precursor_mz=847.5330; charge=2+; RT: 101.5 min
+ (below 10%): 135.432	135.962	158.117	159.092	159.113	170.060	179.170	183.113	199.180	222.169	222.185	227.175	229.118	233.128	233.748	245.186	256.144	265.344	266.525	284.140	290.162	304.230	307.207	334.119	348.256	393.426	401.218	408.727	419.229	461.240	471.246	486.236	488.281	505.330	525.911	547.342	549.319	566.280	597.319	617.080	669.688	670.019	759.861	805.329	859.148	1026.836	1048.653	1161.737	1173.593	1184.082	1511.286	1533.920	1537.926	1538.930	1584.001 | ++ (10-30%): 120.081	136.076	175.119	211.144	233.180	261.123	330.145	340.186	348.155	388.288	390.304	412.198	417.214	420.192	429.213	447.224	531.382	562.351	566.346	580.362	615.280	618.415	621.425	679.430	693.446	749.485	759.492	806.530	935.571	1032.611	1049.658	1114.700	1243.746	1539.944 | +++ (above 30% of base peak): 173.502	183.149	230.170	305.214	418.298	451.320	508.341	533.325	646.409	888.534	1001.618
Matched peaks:
- tag ion, 305.214
- a1, 390.304
- b1, 418.298
- y1, 451.320
- int DILE, 471.246
- a2, 505.330
- b2, 533.325
- y2-H2O, 562.351
- y2, 580.362
- a3, 618.415
- b3, 646.409
- y3, 693.446
- b4, 759.492
- y4, 806.530
- b5, 888.534
- y5, 935.571
- b6, 1001.618
- y6, 1048.653
- b7, 1114.700
- y7, 1161.737
- b8, 1243.746
What it could be:
- (+304.21)-LDILELLEK(+304.21) (99%)
Chemical formula: C66[13C]14H138N12[15N]4O22
Precursor error: -0.5 ppm
Matched intensity: 40%
Taxon: Rattus norvegicus
Precursor neutral mass: 1693.051 Da

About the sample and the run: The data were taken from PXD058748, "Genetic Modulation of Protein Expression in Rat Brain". Source organism: Rattus norvegicus. Conditions of this sample: material: whole brain. The protein sample was treated with trypsin for digestion. Mass spectrometer: Orbitrap Fusion. Fragmentation method: HCD.